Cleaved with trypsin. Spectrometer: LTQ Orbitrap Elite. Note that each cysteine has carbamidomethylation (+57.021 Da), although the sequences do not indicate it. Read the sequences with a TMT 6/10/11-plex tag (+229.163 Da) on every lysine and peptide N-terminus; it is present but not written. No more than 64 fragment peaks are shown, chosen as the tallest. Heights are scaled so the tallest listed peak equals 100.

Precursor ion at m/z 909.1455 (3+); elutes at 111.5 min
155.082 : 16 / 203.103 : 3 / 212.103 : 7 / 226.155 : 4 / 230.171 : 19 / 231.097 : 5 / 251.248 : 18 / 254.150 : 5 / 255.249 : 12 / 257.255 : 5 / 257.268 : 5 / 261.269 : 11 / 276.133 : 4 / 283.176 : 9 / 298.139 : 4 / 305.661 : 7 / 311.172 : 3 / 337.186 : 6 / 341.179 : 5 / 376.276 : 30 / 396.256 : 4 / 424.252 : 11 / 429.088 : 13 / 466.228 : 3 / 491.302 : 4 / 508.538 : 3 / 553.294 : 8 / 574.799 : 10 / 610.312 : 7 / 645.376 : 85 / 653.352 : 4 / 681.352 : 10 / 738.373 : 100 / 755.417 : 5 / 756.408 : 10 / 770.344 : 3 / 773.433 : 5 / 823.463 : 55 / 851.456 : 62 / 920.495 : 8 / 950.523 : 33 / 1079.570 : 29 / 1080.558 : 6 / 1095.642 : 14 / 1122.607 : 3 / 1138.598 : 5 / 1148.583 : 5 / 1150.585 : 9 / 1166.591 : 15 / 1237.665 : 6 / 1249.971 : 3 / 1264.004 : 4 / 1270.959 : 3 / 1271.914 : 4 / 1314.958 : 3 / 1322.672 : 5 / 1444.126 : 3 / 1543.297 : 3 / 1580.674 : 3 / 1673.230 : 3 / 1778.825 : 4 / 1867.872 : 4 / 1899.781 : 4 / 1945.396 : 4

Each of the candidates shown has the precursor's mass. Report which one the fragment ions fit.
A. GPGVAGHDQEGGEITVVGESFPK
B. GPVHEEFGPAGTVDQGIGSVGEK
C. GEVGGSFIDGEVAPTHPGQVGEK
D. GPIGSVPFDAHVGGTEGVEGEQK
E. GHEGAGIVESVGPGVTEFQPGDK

Choice E (GHEGAGIVESVGPGVTEFQPGDK).

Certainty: 99%
Fragment matches: b6 (738.373), y4 (645.376), b7 (851.456), a7 (823.463), b8 (950.523), y1 (376.276), b9 (1079.570), tag ion (230.171), GP internal (155.082), b10 (1166.591), b2 (424.252), b10-H2O 2+ (574.799), b5 (681.352), y5-NH3 (756.408), y8 (1150.585), b3 (553.294), y6 (920.495), b4 2+ (305.661), GPG internal (212.103), b4 (610.312), b20-H2O 2+ (1080.558), y5 (773.433), VGP internal (254.150), a10 (1138.598), y5-H2O (755.417), b10-H2O (1148.583), b12 (1322.672), b5 2+ (341.179), TE internal (231.097), a5 (653.352), a2 (396.256), y2 (491.302), FQ internal (276.133), VGPG internal (311.172), TE-CO internal (203.103)